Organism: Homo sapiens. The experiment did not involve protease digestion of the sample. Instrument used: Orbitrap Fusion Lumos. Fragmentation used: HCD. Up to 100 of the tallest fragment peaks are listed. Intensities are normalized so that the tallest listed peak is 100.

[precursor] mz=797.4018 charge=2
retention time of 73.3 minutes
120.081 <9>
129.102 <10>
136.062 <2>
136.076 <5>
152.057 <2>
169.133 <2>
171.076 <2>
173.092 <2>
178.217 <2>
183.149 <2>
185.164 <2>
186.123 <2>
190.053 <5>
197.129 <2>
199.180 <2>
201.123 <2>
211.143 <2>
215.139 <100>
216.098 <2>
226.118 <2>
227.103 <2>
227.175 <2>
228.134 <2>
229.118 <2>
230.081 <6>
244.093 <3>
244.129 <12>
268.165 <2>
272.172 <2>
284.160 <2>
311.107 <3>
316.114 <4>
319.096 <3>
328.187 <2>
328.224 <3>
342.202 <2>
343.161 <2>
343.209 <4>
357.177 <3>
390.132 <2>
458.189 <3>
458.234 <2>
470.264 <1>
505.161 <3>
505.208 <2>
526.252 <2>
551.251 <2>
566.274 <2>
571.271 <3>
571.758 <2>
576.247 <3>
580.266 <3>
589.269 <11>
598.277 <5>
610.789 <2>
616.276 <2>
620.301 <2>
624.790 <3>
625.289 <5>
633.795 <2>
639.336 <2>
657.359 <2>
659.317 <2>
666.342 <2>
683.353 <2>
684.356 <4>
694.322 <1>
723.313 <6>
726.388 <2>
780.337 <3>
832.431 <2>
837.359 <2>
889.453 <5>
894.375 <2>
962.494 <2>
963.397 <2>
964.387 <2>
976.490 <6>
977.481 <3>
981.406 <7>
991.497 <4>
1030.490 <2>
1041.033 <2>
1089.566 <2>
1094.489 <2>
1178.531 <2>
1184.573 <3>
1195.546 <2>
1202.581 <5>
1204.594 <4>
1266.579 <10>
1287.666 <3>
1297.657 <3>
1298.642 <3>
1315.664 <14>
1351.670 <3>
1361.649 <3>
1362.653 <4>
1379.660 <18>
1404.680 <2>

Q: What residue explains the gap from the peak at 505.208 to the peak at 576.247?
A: gap=71.039; residue=alanine (A); residue mass=71.037

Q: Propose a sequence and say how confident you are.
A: KM[Oxidation]NDAFGGGSLTALPV
Chance of being right: 99%
Other contenders: none

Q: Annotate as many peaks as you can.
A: 215.139 y2 +PV, 328.224 y3 +L, 505.208 b4, 576.247 b5 +A, 723.313 b6 +F, 780.337 b7 +G, 837.359 b8 +G, 894.375 b9 +G, 981.406 b10 +S, 1094.489 b11 +L, 1195.546 b12 +T, 598.277 b12^2, 1266.579 b13 +A, 633.795 b13^2, 1379.660 b14 +L, 197.129 y2-H2O, 659.317 b6-CH4SO, 963.397 b10-H2O, 964.387 b10-NH3, 1030.490 b11-CH4SO, 1178.531 b12-NH3, 589.269 b12-H2O^2, 1202.581 b13-CH4SO, 624.790 b13-H2O^2, 625.289 b13-NH3^2, 1315.664 b14-CH4SO, 1361.649 b14-H2O, 1362.653 b14-NH3, 1351.670 a14, 173.092 int. TA, 183.149 int. LP-CO, 201.123 int. SL, 211.143 int. LP, 120.081 imm(F)

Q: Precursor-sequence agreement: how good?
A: The m/z calculates to 797.4007, so the error is +1.4 ppm.

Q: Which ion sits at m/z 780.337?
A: m/z 780.337: b7, the first 7 residues (KMNDAFG), charge 1+.